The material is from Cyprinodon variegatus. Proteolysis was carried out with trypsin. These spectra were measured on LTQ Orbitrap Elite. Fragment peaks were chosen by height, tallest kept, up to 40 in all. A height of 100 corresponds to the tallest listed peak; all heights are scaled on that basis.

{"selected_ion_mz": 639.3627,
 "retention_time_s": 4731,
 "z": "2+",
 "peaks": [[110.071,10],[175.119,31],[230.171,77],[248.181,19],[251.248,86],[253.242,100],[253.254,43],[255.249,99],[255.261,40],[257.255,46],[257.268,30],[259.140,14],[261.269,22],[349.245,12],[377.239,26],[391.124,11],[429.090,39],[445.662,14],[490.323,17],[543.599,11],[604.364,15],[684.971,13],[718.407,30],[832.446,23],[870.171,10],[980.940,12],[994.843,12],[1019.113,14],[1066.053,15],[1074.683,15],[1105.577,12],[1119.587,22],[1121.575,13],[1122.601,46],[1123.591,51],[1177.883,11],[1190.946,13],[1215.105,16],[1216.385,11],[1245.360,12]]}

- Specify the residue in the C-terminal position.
  R, that is, arginine.

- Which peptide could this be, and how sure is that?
  (tmt)-FINNNAVTR
Reliability: 99%

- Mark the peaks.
  175.12 -> y1, 230.17 -> intact tag, 259.14 -> y2-17, 349.25 -> a1, 377.24 -> b1, 490.32 -> b2, 604.36 -> b3, 718.41 -> b4, 832.45 -> b5

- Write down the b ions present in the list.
  b1, b2, b3, b4 and b5.

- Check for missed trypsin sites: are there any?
  None present.

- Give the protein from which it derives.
  Cullin-1 (A0A3Q2GDZ7), residues 402 to 410.